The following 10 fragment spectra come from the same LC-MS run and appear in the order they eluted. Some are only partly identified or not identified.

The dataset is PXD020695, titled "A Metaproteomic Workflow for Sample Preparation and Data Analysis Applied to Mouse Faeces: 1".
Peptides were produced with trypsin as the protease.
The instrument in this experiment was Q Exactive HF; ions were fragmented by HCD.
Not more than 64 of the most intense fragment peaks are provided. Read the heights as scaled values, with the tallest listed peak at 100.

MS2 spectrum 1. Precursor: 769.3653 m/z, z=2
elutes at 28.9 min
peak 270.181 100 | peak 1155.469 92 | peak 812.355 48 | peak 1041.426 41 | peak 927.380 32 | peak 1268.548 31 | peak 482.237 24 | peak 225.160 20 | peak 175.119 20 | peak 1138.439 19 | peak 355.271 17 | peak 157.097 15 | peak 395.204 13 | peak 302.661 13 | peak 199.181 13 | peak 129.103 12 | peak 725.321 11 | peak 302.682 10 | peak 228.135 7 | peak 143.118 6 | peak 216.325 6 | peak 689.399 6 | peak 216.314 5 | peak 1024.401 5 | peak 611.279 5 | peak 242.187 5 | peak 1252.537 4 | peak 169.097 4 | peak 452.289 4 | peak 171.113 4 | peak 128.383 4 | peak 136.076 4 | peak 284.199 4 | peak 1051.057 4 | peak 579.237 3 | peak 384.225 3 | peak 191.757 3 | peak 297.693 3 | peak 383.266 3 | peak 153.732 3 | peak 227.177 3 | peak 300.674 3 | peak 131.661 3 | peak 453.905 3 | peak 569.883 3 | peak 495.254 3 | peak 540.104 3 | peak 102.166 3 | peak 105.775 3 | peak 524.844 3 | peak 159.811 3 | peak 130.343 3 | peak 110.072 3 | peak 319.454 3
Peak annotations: 175.119: y1; 395.204: y3; 482.237: y4; 611.279: y5; 725.321: y6; 812.355: y7; 927.380: y8; 1041.426: y9; 1155.469: y10; 1268.548: y11; 157.097: b2; 270.181: b3; 383.266: b4; 1024.401: y9-NH3; 1138.439: y10-NH3; 129.103: a2; 242.187: a3; 355.271: a4; 143.118: internal GI-CO; 171.113: internal GI; 199.181: internal II-CO; 227.177: internal II; 228.135: internal IN; 284.199: internal GII; 136.076: immonium Y
Proposed peptides:
1. VGIINNDSNESGYR (0.75)

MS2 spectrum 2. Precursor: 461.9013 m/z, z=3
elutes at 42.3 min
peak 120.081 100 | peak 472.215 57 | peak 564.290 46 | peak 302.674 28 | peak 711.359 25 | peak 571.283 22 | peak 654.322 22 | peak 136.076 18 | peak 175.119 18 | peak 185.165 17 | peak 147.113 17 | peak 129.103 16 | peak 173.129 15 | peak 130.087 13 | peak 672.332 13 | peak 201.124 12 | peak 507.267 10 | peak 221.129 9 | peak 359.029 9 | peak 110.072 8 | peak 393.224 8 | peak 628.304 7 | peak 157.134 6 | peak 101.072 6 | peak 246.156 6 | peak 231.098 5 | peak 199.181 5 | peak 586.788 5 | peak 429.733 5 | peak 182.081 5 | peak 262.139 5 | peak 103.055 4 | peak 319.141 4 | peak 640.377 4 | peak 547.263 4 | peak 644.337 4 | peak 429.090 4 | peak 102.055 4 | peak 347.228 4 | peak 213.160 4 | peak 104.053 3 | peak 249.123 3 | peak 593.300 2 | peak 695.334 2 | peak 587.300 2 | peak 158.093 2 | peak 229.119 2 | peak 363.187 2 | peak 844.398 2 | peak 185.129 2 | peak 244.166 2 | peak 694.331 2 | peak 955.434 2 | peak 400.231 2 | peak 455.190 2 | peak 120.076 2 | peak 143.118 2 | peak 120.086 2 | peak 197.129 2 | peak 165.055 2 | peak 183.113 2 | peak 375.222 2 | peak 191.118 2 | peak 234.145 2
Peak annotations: 175.119: y1; 246.156: y2; 393.224: y3; 507.267: y4; 564.290: y5; 711.359: y6; 472.215: b4; 571.283: b5; 672.332: b6; 158.093: y1-NH3; 547.263: y5-NH3; 694.331: y6-NH3; 455.190: b4-NH3; 654.322: b6-H2O; 644.337: a6; 173.129: internal VT-CO; 183.113: internal VT-H2O; 201.124: internal VT; 221.129: internal TF-CO; 249.123: internal TF; 319.141: internal FGN; 102.055: immonium E; 120.081: immonium F; 695.334: y6-NH3 M+1
Proposed peptides:
1. READVTFGNFAR isolated at M+1 (0.99)
Calculated monoisotopic mass: 1381.6739 Da
Share of listed intensity explained: 63%
Cleavages seen: 8 of 11
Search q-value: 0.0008

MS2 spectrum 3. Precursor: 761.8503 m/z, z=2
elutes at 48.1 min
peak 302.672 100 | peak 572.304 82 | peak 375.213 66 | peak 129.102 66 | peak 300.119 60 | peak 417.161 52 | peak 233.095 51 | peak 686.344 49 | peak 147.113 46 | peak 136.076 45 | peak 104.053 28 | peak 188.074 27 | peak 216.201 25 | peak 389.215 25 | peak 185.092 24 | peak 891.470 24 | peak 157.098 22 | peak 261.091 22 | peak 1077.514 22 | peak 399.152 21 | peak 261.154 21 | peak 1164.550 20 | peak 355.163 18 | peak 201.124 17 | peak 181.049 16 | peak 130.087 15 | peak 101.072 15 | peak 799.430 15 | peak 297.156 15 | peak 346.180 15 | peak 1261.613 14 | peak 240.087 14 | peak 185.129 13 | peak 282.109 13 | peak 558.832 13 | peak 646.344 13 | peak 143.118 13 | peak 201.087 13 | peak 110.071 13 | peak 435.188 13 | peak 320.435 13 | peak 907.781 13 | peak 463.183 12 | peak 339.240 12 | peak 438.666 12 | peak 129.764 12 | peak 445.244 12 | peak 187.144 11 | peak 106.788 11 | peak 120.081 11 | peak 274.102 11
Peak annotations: 147.113: y1; 572.304: y5; 686.344: y6; 799.430: y7; 1077.514: y9; 1164.550: y10; 1261.613: y11; 261.091: b2; 129.102: y1-H2O; 130.087: y1-NH3; 233.095: a2; 282.109: internal PSD-H2O; 297.156: internal PAQ; 300.119: internal PSD; 463.183: internal PSDY; 101.072: immonium Q; 104.053: immonium M; 136.076: immonium Y
Proposed peptides:
1. MEPSDYLNPAQEK isolated at M+1 (0.99)
Calculated monoisotopic mass: 1520.6817 Da
Share of listed intensity explained: 46%
Cleavages seen: 7 of 12
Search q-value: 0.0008

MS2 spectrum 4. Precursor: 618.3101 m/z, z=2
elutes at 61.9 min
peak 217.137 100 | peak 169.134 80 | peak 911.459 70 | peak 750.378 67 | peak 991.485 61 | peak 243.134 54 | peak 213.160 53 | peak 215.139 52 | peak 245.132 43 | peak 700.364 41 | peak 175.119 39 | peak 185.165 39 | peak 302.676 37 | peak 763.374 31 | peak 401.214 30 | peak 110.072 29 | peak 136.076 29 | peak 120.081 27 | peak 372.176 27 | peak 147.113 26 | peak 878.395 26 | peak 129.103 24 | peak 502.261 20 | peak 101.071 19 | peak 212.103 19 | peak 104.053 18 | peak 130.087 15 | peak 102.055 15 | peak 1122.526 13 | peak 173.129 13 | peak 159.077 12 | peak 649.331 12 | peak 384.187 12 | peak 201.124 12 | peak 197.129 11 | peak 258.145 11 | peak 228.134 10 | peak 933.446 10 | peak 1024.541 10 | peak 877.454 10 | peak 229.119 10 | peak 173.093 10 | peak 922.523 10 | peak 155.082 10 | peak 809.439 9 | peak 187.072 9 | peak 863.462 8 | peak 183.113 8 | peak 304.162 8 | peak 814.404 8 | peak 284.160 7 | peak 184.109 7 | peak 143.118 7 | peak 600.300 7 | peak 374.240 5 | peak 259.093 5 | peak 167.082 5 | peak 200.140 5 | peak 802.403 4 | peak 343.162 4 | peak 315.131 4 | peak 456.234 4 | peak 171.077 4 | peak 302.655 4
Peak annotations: none made
Proposed peptides: unidentified

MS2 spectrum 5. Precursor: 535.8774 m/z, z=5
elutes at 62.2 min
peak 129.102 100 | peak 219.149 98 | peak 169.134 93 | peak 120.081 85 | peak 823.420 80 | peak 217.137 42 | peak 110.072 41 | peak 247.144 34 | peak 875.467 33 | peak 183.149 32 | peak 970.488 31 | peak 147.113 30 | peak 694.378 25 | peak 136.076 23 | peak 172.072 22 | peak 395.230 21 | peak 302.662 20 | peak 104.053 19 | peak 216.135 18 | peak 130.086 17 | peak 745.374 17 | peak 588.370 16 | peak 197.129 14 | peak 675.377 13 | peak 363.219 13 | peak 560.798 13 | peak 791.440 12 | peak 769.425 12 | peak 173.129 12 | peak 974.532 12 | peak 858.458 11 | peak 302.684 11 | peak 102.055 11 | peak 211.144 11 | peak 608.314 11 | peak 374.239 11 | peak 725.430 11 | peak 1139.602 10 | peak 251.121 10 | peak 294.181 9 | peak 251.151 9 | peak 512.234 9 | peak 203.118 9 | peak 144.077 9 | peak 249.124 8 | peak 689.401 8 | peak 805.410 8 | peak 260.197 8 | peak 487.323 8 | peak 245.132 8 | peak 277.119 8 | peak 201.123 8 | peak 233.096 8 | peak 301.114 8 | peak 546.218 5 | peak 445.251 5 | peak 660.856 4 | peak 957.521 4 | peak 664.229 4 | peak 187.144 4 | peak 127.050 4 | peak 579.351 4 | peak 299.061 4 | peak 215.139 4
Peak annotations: 147.113: y1; 260.197: y2; 374.239: y3; 487.323: y4; 588.370: y5; 725.430: y6; 363.219: y6^2; 1139.602: y10; 675.377: y12^2; 245.132: b2; 129.102: y1-H2O; 130.086: y1-NH3; 217.137: a2; 102.055: immonium E; 104.053: immonium M; 110.072: immonium H
Proposed peptides:
1. IMENGHEDLASKPIADDIHTLNLK isolated at M+1 (0.50)
2. IMEN[Deamidated]GHEDLASKPIADDIHTLNLK (0.40)
A deamidated peptide is hard to tell from a heavier isotope of the unmodified one.

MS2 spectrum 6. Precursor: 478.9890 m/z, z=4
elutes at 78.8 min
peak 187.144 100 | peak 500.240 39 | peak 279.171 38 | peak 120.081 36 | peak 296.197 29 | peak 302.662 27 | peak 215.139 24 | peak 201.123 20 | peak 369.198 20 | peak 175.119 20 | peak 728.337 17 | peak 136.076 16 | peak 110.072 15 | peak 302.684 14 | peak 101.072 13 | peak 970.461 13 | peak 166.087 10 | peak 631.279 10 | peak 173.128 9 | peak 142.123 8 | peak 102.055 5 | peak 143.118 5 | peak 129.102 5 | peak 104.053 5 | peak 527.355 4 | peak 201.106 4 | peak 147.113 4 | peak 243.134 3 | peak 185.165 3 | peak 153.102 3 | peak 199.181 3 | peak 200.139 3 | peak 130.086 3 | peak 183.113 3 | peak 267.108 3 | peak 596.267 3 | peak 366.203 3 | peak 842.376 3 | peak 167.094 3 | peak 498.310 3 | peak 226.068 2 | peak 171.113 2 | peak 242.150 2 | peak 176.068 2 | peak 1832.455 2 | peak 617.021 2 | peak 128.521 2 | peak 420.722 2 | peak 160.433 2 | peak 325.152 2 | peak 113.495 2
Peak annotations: 175.119: y1; 369.198: y3; 500.240: y4; 631.279: y5; 728.337: y6; 842.376: y7; 215.139: b2; 296.197: b3-H2O; 187.144: a2; 173.128: internal TV-CO; 183.113: internal TV-H2O; 201.123: internal TV; 267.108: internal HE; 102.055: immonium E; 104.053: immonium M; 110.072: immonium H; 120.081: immonium F
Proposed peptides:
1. LTVDNLHEFNPMMGHR isolated at M+2 (0.85)
Calculated monoisotopic mass: 1909.8927 Da
Share of listed intensity explained: 62%
Cleavages seen: 7 of 15

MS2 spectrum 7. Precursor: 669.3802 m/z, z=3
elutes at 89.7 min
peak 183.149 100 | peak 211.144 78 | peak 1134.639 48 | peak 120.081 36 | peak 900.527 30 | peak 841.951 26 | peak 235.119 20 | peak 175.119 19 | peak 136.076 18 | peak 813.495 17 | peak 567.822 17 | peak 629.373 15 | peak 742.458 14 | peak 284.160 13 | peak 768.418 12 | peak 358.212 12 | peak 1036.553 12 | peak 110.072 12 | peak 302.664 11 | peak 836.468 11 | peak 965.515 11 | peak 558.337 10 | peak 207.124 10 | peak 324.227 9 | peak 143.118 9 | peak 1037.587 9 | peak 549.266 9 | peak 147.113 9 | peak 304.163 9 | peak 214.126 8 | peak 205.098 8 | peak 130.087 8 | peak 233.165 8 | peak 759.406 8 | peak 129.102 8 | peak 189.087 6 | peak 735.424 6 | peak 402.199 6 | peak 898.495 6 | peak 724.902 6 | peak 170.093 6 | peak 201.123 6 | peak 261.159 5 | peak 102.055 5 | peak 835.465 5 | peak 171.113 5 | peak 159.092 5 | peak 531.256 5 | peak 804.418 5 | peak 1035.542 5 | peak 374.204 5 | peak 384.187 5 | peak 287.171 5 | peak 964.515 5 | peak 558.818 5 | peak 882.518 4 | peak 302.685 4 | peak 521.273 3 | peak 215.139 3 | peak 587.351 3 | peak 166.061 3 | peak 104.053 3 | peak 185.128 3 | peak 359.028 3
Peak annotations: none made
Proposed peptides: no peptide assigned

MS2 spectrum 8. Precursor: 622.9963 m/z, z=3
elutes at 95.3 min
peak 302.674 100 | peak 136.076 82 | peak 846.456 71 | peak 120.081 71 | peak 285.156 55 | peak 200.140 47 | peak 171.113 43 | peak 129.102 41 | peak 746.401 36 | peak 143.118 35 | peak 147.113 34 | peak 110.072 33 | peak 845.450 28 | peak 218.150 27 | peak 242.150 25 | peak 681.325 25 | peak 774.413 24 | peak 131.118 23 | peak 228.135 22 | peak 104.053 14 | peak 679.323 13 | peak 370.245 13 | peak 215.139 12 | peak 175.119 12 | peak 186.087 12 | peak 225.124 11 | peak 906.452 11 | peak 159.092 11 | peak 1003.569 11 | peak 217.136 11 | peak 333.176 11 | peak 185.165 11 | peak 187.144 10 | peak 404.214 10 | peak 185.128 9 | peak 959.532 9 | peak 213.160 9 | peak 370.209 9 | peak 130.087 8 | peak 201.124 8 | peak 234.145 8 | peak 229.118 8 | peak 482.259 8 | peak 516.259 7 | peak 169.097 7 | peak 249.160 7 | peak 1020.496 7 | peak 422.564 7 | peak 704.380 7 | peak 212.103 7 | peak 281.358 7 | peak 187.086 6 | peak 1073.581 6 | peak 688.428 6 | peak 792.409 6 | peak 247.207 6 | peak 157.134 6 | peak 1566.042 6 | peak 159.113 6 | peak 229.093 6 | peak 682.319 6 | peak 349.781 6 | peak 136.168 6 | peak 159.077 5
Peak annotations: 147.113: y1; 218.150: y2; 333.176: y3; 746.401: y7; 201.124: b3^2; 516.259: b4; 679.323: b5; 792.409: b6; 906.452: b7; 1020.496: b8; 129.102: y1-H2O; 130.087: y1-NH3; 200.140: y2-H2O; 104.053: immonium M; 136.076: immonium Y
Proposed peptides:
1. RMLDYLNNVLNVSDAK isolated at M+2 (0.99)
Calculated monoisotopic mass: 1863.9513 Da
Share of listed intensity explained: 29%
Cleavages seen: 10 of 15
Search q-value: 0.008

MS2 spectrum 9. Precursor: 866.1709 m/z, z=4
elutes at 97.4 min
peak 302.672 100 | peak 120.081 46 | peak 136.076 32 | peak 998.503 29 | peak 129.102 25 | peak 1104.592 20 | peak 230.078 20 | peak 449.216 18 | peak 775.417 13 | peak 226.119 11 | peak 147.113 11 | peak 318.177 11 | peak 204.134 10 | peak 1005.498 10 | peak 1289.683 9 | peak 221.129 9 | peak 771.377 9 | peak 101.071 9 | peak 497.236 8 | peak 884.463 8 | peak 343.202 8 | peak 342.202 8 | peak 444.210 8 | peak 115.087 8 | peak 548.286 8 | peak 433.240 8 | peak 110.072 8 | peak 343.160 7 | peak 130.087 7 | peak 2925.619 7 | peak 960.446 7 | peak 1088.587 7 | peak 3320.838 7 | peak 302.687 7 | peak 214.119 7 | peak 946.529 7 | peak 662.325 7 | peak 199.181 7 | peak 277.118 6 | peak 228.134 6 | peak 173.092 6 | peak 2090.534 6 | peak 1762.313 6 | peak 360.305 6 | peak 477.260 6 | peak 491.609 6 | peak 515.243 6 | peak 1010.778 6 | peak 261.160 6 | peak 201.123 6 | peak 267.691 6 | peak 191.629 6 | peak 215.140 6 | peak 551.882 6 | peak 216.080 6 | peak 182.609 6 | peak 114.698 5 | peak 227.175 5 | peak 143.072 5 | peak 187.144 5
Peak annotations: 147.113: y1; 204.134: y2; 318.177: y3; 449.216: y4; 548.286: y5; 662.325: y6; 775.417: y7; 1005.498: y9; 771.377: b8; 884.463: b9; 998.503: b11; 129.102: y1-H2O; 130.087: y1-NH3; 214.119: internal AAA; 228.134: internal LGG; 433.240: internal YVLG; 101.071: immonium Q; 110.072: immonium H; 120.081: immonium F; 136.076: immonium Y
Proposed peptides:
1. GTAAAHYVLGGPQGNDNNAFSLGTAATEINVMNGK isolated at M+1 (0.45)
2. GTAAAHYVLGGPQGNDNN[Deamidated]AFSLGTAATEINVMNGK (0.15)
3. GTAAAHYVLGGPQGNDN[Deamidated]NAFSLGTAATEINVMNGK (0.10)
4. GTAAAHYVLGGPQGN[Deamidated]DNNAFSLGTAATEINVMNGK (0.10)
A deamidated peptide is hard to tell from a heavier isotope of the unmodified one.

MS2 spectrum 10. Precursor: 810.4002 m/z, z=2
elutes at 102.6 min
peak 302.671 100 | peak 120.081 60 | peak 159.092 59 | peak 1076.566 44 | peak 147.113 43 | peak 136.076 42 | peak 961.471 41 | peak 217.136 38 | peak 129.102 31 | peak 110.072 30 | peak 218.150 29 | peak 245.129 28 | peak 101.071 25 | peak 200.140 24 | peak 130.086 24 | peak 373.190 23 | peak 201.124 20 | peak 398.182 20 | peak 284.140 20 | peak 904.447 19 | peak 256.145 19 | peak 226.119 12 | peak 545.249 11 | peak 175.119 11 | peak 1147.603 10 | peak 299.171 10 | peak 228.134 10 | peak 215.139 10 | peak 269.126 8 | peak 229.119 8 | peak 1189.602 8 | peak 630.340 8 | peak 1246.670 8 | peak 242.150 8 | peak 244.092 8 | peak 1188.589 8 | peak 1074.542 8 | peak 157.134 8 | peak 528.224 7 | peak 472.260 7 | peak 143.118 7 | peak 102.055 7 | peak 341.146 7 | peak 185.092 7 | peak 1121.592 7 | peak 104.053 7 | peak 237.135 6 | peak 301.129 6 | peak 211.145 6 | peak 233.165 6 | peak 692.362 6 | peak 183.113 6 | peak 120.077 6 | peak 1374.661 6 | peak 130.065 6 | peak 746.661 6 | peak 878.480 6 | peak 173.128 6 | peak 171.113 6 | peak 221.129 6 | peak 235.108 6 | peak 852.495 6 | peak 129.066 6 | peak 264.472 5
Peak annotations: 147.113: y1; 218.150: y2; 692.362: y6; 904.447: y8; 961.471: y9; 1074.542: y10; 1188.589: y11; 1374.661: y12; 245.129: b2; 545.249: b4; 129.102: y1-H2O; 130.086: y1-NH3; 200.140: y2-H2O; 201.124: y2-NH3; 528.224: b4-NH3; 217.136: a2; 398.182: internal PWN; 102.055: immonium E; 104.053: immonium M; 120.081: immonium F; 159.092: immonium W; 1189.602: y11 M+1
Proposed peptides:
1. FPWNIGPDEMTIAK isolated at M+1 (0.99)
Calculated monoisotopic mass: 1617.7861 Da
Share of listed intensity explained: 48%
Cleavages seen: 8 of 13
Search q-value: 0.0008